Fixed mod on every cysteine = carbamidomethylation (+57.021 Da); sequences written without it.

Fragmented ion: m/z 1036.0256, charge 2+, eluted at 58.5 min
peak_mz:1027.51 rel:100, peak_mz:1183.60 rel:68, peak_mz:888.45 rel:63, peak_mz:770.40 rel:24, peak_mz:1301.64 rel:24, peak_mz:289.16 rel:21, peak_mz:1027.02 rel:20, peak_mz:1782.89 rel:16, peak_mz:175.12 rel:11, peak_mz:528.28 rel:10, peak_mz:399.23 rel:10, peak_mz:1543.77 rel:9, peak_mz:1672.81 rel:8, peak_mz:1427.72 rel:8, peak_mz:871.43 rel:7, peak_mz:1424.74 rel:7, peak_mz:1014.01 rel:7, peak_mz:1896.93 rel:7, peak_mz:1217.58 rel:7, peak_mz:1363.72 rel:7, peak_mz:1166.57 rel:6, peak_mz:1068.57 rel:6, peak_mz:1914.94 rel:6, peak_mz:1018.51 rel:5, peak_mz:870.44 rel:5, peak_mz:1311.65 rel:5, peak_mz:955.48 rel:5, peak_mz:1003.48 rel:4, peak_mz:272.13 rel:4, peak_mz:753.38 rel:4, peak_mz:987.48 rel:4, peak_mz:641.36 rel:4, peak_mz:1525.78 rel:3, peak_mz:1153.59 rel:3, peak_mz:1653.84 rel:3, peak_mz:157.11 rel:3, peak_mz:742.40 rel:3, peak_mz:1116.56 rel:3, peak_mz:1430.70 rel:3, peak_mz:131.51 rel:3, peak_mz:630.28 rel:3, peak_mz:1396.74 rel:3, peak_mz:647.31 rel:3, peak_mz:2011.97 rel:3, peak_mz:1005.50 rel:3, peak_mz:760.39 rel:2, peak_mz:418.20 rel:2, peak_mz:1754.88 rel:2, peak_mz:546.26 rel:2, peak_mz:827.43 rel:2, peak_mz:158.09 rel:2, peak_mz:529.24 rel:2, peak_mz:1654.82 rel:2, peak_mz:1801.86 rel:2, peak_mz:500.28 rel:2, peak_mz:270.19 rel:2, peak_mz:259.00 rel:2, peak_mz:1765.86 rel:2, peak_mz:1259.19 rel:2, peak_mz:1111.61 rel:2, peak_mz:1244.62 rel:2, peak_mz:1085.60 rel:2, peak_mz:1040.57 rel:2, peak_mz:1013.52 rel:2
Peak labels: 175.12 = y1 | 289.16 = y2 | 418.20 = y3 | 546.26 = y4 | 647.31 = y5 | 760.39 = y6 | 888.45 = y7 | 1003.48 = y8 | 1116.56 = y9 | 1244.62 = y10 | 1301.64 = y11 | 1430.70 = y12 | 1543.77 = y13 | 1672.81 = y14 | 1801.86 = y15 | 1914.94 = y16 | 270.19 = b2 | 399.23 = b3 | 528.28 = b4 | 641.36 = b5 | 770.40 = b6 | 827.43 = b7 | 955.48 = b8 | 1068.57 = b9 | 1183.60 = b10 | 1311.65 = b11 | 1424.74 = b12 | 1525.78 = b13 | 1653.84 = b14 | 1782.89 = b15 | 1896.93 = b16 | 157.11 = y1-18 | 158.09 = y1-17 | 272.13 = y2-17 | 529.24 = y4-17 | 630.28 = y5-17 | 870.44 = y7-18 | 871.43 = y7-17 | 1654.82 = y14-18 | 753.38 = b6-17 | 1166.57 = b10-17 | 1765.86 = b15-17 | 500.28 = a4 | 742.40 = a6 | 1040.57 = a9 | 1396.74 = a12 | 1754.88 = a15 | 1027.02 = prec-18^2 | 1027.51 = prec-17^2
Possible sequences:
  RIEELEGQLDQLTQENR, almost certain, 99%
Chemical formula: C85H143N27O33
Calculated mass: 2070.0342 Da
Precursor error: +1.2 ppm
Explained intensity: 90%
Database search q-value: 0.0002
From protein: IQ motif and SEC7 domain-containing protein 2 (Iqsec2, Q5DU25)
Organism: Mus musculus

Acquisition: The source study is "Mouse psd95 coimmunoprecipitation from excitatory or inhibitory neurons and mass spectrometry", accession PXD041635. The sample is from Mus musculus. The sample: genotype: PSD95-GFP knock-in, Cre in CaMKII excitatory neurons; neuron type: excitatory; extract: GFP nanobody pull-down of PSD95 complexes. Proteolysis was carried out with trypsin. Instrument: LTQ (fragmentation by HCD).